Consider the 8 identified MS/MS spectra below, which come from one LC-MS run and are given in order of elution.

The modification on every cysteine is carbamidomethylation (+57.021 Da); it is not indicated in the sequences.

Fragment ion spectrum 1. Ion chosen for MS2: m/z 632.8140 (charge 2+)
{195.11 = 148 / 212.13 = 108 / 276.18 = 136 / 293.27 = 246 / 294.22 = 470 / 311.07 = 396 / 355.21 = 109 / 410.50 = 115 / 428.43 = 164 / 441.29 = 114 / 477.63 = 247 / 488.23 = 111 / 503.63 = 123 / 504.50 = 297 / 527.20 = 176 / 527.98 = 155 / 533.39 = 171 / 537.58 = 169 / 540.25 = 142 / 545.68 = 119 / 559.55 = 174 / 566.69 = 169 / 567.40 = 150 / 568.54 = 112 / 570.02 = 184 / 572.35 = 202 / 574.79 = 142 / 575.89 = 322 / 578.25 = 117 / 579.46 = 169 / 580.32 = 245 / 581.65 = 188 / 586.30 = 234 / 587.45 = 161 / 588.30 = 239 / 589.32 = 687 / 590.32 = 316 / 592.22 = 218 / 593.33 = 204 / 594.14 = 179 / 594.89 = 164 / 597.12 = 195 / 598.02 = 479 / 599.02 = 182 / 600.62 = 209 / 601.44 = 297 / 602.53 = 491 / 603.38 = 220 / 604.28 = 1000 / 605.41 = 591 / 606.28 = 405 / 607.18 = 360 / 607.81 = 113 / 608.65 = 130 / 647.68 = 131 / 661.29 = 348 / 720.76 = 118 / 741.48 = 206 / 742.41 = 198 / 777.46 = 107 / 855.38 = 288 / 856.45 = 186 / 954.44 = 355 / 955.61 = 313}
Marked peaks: y2 (276.18), y5 (604.28), y7 (855.38), y7(2+) (428.43), y8 (954.44), y10(2+) (575.89), b2 (212.13), b3 (311.07), b6 (661.29), y5-H2O (586.30), b2-NH3 (195.11), y7+i (856.45)
Best candidate: NPVVNHPCATR (confident, 99%)
Modified residues: only the fixed ones
Molecular formula: C52H85N19O16S
Mass error: -0.6 ppm
Residues whose order the peaks leave open: N5-H6, P7-A9, T10-R11

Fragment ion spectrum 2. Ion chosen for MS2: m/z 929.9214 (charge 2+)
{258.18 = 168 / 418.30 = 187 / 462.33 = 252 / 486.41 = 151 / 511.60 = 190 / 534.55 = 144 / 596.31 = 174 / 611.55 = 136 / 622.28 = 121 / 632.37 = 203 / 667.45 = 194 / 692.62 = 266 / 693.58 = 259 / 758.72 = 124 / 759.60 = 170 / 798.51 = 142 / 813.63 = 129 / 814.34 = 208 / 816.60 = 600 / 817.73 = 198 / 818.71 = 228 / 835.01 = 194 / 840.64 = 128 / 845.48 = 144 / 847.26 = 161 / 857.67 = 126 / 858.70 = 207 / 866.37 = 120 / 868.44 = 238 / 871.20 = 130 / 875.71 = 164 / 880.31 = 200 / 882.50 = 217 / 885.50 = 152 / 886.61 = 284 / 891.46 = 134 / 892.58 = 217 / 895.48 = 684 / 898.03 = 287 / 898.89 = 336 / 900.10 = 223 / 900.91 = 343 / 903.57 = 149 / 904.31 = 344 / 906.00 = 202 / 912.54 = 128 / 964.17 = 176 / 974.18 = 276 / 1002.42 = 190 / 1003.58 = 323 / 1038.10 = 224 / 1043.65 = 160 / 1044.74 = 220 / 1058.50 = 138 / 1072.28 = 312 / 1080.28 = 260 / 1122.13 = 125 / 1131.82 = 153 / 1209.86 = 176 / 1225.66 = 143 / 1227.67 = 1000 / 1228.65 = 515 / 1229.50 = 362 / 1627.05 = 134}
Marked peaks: y4 (462.33), y7 (759.60), y8 (816.60), y10 (1002.42), y13 (1227.67), b2 (258.18), b6 (632.37), b11 (1043.65), y8-H2O (798.51), y8+i (817.73), y13+i (1228.65)
Best candidate: KEEASSPGAGEGPAEEGTR (probable, 90%)
Modified residues: none
Molecular formula: C74H119N23O33
Mass error: -3.1 ppm
Residues whose order the peaks leave open: K1-E2, E3-S6, P7-A9, G10-E11, P13-E15, E16-R19

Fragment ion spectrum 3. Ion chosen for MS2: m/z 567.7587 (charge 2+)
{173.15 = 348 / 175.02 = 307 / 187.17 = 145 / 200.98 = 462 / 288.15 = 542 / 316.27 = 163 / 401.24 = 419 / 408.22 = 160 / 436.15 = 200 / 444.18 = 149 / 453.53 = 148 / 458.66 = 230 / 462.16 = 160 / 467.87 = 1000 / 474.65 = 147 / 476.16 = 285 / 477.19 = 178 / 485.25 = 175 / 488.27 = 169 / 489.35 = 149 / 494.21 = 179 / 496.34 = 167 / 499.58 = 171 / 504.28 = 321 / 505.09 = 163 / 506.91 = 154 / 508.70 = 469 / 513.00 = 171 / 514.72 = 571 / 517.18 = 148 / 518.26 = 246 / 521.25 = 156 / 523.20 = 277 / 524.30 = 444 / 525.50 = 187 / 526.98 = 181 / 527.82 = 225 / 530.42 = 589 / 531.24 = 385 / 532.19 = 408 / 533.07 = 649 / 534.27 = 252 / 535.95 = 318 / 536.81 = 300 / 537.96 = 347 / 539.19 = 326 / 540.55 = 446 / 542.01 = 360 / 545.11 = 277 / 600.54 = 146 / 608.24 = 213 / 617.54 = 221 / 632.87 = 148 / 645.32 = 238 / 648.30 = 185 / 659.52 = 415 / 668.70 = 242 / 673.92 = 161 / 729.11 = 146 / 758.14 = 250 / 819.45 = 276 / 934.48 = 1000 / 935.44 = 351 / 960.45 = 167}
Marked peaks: y1 (175.02), y3 (401.24), y4 (530.42), y5 (659.52), y6 (819.45), y7 (934.48), y7(2+) (467.87), y8(2+) (532.19), b2 (200.98), b3 (316.27), b4 (476.16), b8 (960.45), a2 (173.15), y2 or a3 (288.15), y7+i (935.44)
Best candidate: AEDCEELLR (confident, 99%)
Modified residues: only the fixed ones
Molecular formula: C45H75N13O19S
Mass error: +0.5 ppm
Residues whose order the peaks leave open: none

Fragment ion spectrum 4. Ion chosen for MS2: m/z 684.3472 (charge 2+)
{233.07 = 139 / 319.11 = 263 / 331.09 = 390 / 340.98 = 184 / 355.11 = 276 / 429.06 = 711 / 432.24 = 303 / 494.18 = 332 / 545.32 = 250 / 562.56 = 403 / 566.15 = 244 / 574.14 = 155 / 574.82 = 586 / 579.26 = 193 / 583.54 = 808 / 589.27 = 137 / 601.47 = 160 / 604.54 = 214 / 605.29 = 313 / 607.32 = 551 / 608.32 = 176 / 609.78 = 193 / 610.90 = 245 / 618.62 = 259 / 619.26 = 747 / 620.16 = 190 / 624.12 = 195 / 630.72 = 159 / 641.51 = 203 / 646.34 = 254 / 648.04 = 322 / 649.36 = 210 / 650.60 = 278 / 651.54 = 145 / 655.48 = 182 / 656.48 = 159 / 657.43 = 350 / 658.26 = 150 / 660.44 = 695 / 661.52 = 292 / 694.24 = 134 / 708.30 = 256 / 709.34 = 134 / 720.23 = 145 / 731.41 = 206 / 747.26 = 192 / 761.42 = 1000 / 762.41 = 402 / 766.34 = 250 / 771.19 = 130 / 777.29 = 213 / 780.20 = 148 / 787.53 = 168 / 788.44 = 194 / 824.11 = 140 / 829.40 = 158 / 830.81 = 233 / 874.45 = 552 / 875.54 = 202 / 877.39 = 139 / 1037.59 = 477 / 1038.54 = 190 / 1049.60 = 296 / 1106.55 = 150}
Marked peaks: y3 (319.11), y4 (432.24), y5 (545.32), y6 (660.44), y7 (761.42), y8 (874.45), y9 (1037.59), y10(2+) (583.54), y11(2+) (619.26), b3 (331.09), b4 (494.18), b5 (607.32), b6 (708.30), b9 (1049.60), b10 (1106.55), b5-H2O (589.27), a5 (579.26), b5+i (608.32), y6+i (661.52), b6+i (709.34), y7+i (762.41), y8+i (875.54), y9+i (1038.54)
Best candidate: MAQYLTDILGDK (confident, 99%)
Modified residues: none
Molecular formula: C60H98N14O20S
Mass error: -0.3 ppm
Residues whose order the peaks leave open: D11-K12

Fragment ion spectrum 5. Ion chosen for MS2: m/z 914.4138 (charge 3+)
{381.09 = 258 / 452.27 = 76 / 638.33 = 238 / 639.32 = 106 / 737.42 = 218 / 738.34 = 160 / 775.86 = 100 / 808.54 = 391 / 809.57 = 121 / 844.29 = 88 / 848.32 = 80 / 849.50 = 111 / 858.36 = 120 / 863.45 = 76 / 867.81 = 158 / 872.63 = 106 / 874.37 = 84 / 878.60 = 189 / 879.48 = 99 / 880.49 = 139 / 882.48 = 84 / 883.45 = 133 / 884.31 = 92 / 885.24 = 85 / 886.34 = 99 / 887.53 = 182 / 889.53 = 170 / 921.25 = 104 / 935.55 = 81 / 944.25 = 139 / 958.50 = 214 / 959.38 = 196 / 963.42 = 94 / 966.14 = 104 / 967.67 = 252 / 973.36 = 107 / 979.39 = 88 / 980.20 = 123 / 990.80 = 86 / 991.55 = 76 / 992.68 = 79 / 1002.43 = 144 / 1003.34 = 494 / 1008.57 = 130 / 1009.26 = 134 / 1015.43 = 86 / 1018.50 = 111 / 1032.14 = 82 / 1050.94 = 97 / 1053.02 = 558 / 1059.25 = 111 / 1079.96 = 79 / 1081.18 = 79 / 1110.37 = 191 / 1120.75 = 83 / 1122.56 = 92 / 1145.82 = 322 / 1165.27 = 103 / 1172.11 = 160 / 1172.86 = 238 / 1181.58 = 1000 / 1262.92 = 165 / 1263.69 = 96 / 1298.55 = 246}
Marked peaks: y3 (381.09), y4 (452.27), y6 (638.33), y7 (737.42), y8 (808.54), y10 (1008.57), y17(2+) (944.25), b17(2+) (967.67), b18(2+) (1003.34), b20(2+) (1110.37), b21(2+) (1145.82), b24(2+) (1298.55), y10-NH3 (991.55), b17-H2O(2+) (958.50), b22-H2O(2+) (1172.11), b23(2+) or y23(2+) (1262.92), y6+i (639.32), y8+i (809.57)
Best candidate: SEIESDGHEFEAESWSLAVDAAYAK (confident, 99%)
Modified residues: none
Molecular formula: C120H173N29O45
Mass error: +2.0 ppm
Residues whose order the peaks leave open: S1-H8, E9-W15, S16-L17, Y23-A24

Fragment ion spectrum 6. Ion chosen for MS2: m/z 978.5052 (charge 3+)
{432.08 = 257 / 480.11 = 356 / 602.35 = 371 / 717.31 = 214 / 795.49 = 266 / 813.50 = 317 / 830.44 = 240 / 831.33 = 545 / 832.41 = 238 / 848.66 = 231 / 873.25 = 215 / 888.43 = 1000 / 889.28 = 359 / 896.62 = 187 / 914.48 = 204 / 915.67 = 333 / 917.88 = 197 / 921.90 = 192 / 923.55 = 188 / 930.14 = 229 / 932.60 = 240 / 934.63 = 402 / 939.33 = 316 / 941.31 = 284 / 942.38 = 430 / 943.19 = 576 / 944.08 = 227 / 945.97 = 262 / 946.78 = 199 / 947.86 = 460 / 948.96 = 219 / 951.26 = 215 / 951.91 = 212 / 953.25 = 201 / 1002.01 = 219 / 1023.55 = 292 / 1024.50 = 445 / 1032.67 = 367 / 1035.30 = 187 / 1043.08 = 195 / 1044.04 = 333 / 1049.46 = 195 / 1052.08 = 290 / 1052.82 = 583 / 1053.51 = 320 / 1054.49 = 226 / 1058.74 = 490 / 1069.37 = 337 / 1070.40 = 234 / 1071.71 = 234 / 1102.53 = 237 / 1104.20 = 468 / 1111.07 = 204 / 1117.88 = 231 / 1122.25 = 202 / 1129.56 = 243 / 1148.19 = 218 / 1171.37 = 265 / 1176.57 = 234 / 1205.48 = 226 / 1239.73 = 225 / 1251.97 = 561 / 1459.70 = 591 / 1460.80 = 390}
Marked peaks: y3 (432.08), y5 (602.35), y7 (831.33), y8 (888.43), y10 (1058.74), y20(2+) (1052.82), b8 (830.44), b20(2+) (1023.55), b21(2+) (1052.08), b25(2+) (1251.97), b17-H2O(2+) (873.25), b21-H2O(2+) (1043.08), y6 or b7 (717.31), y7+i (832.41), y8+i (889.28)
Best candidate: MITVNASLFPSSVTNSLIAVGNDGLQER (probable, 90%)
Modified residues: none
Molecular formula: C126H209N35O43S
Mass error: -0.9 ppm
Residues whose order the peaks leave open: M1-L8, F9-I18, A19-V20, N22-D23, G24-L25, Q26-R28

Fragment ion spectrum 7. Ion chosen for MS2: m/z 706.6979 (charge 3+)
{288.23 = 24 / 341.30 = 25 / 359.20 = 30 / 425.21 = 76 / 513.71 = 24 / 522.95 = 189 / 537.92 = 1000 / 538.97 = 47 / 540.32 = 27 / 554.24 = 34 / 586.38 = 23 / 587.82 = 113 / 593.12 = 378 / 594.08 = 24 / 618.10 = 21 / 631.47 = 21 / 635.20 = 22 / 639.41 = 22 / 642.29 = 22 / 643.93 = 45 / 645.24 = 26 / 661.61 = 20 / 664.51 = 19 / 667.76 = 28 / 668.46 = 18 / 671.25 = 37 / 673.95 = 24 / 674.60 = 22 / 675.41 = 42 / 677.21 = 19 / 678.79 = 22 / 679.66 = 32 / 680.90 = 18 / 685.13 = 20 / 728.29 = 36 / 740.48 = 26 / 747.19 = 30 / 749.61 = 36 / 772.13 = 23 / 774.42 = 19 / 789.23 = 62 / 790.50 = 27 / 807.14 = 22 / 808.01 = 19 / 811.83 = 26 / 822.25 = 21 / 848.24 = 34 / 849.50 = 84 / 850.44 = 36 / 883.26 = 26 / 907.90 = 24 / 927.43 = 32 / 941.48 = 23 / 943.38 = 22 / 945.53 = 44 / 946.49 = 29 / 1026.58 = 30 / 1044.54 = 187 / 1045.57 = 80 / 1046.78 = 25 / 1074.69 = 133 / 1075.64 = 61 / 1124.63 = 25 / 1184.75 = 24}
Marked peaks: y3 (425.21), y4 (540.32), y5 (639.41), y7 (849.50), y9 (1074.69), y9(2+) (537.92), y11(2+) (643.93), b8 (945.53), b9 (1044.54), b9(2+) (522.95), b13(2+) (740.48), b9-H2O (1026.58), y7+i (850.44), b8+i (946.49), b9+i (1045.57), y9+i (1075.64)
Best candidate: ESLELMELVPQPLVDSYR (probable, 90%)
Modified residues: none
Molecular formula: C94H152N22O31S
Mass error: +0.2 ppm
Residues whose order the peaks leave open: E1-E7, P10-Q11, P12-L13, S16-R18

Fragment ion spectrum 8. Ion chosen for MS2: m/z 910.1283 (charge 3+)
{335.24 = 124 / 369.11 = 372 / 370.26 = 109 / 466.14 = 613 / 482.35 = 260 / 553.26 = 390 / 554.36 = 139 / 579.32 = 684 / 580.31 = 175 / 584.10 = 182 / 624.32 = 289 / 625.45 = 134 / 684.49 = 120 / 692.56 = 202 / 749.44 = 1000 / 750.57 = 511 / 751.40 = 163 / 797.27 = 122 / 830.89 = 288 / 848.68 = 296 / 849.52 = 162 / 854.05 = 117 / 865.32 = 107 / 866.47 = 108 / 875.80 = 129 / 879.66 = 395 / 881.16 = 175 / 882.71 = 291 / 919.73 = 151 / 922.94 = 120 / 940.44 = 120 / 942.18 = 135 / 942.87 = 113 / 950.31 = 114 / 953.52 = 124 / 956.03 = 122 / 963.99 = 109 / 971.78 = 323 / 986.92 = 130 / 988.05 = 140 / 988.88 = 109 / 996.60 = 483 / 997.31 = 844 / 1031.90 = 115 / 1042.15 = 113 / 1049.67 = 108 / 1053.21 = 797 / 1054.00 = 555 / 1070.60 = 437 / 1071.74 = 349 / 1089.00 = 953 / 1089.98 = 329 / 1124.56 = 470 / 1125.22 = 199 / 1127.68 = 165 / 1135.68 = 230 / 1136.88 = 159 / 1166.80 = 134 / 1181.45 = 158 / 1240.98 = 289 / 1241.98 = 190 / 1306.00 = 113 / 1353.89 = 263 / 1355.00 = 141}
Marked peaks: y8 (940.44), y15(2+) (879.66), y17(2+) (996.60), y18(2+) (1053.21), y19(2+) (1089.00), y20(2+) (1124.56), b3 (369.11), b4 (482.35), b5 (553.26), b6 (624.32), b10 (1070.60), b9-H2O (953.52), b3+i (370.26), b5+i (554.36), b6+i (625.45), b10+i (1071.74)
Best candidate: [Gln->pyro-Glu]-QEQLAAIYAVLEHLPEANHNSLER (probable, 90%)
Modified residues: cyclisation to pyroglutamate on the N-terminus
Molecular formula: C120H186N34O39
Mass error: +0.5 ppm
Residues whose order the peaks leave open: Q1-Q3, Y8-A9, L11-E16, A17-R24

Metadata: The sample was sourced from Homo sapiens. Sample conditions: strain: 38HK (HPV38 E6/E7-transformed keratinocytes); material: nuclear protein extract; extract: tandem affinity purification (IgG then calmodulin). The peptides come from proteins digested with trypsin. For these measurements the instrument was LTQ Orbitrap Elite and fragmentation was done by CID. Fragment m/z values are accurate only to about 0.5.